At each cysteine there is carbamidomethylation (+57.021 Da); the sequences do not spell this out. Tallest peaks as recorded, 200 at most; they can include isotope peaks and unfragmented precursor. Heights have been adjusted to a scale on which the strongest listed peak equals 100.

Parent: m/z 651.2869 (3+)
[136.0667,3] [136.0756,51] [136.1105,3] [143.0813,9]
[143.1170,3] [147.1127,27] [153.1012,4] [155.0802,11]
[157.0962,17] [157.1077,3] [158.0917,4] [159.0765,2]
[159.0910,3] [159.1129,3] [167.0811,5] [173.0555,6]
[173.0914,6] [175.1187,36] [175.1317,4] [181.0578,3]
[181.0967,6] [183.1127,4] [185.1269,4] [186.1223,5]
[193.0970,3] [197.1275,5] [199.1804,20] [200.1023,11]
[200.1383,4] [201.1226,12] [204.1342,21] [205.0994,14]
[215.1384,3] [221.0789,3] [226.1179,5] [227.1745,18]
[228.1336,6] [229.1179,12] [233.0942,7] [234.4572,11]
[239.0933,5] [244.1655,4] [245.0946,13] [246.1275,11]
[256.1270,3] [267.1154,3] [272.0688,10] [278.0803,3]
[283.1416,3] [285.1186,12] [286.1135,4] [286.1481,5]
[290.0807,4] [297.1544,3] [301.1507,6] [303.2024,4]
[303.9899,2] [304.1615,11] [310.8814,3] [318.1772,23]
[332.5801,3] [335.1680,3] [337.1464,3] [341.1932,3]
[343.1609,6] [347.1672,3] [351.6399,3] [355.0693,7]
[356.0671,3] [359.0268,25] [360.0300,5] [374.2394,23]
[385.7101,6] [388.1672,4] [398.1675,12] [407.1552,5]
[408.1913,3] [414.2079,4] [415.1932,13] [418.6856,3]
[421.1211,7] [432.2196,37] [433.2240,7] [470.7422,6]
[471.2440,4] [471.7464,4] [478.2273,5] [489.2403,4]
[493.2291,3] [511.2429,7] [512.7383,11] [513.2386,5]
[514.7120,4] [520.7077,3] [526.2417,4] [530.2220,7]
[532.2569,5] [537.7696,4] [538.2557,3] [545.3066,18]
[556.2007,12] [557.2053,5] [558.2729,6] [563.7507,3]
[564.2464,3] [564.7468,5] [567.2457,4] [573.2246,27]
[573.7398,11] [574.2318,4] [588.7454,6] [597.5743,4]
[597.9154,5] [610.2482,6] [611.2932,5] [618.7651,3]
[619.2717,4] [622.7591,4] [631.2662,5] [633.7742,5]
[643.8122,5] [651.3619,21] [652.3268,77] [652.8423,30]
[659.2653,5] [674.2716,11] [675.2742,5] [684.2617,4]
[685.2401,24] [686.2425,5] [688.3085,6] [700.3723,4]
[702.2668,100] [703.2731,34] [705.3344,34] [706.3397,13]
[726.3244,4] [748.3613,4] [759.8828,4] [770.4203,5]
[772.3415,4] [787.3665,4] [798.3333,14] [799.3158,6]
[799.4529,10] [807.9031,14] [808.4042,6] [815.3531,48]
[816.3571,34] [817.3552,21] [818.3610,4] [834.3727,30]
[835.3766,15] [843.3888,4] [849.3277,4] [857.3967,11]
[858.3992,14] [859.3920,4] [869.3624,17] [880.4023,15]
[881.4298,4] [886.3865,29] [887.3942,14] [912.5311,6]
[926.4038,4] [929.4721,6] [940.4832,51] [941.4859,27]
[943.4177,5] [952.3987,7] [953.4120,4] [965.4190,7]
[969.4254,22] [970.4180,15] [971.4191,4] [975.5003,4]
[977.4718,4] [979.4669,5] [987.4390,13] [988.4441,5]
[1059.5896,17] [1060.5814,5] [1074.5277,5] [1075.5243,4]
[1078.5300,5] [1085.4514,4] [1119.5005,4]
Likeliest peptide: (carb)-EREDEIATMECINNGK (99%)
Theoretical neutral mass: 1950.8411 Da; Share of listed intensity explained: 44%; Protein's organism: Homo sapiens
Peak identities: y(1) 147.1127; internal AT-H2O 155.0802; b(1) 173.0555; internal AT 173.0914; internal IA 185.1269; y(2)-H2O 186.1223; internal IN-CO 200.1383; y(2) 204.1342; internal TM-CO 205.0994; internal IN 228.1336; internal TM 233.0942; internal EC-H2O 272.0688; internal NNG 286.1135; internal RE 286.1481; internal EC 290.0807; y(3)-NH3 301.1507; y(3) 318.1772; b(5)++ 351.6399; internal CIN 388.1672; y(4)-H2O 414.2079; y(4)-NH3 415.1932; internal MEC 421.1211; y(4) 432.2196; y(4) isotope 433.2240; internal REDE 530.2220; y(5) 545.3066; b(4)-NH3 556.2007; b(4)-NH3 isotope 557.2053; b(4) 573.2246; b(4) isotope 574.2318; a(5) 674.2716; a(5) isotope 675.2742; b(5)-H2O 684.2617; b(5)-NH3 685.2401; b(5)-NH3 isotope 686.2425; y(6)-NH3 688.3085; b(5) 702.2668; b(5) isotope 703.2731; y(6) 705.3344; y(6) isotope 706.3397; b(6)-NH3 798.3333; b(6) 815.3531; b(6) isotope 816.3571; b(6) 2nd isotope 817.3552; b(6) 3rd isotope 818.3610; y(7) 834.3727; y(7) isotope 835.3766; a(7) 858.3992; b(7)-NH3 869.3624; b(7) 886.3865; b(7) isotope 887.3942; y(8) 965.4190; b(8)-H2O 969.4254; b(8) 987.4390; b(8) isotope 988.4441; y(10)-H2O 1119.5005

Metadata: The sample under study is from Homo sapiens. Digestion enzyme: trypsin. Fragmentation type: HCD.